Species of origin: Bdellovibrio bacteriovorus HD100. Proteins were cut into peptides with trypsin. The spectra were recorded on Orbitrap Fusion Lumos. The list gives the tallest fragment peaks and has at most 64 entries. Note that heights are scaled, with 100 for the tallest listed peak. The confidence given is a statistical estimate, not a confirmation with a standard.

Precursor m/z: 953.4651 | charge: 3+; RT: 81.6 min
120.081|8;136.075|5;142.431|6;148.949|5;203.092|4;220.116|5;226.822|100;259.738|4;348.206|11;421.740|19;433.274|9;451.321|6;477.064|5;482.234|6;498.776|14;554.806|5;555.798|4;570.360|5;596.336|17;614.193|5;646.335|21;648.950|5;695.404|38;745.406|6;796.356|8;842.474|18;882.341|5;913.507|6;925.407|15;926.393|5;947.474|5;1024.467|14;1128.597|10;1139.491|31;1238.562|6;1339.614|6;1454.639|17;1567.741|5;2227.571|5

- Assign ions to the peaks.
  b3 695.404, y10 1139.491, b4 842.474, y13 1454.639, b2 596.336, y8 925.407, y9 1024.467, b7 1128.597, b1 433.274, y7 796.356, immonium F 120.081, y4 482.234, b5 913.507, y12 1339.614, y11 1238.562, immonium Y 136.075

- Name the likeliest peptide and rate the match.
  #1 (+304.21)-QYVFATNYIDTVDVENAEYGSR, 99%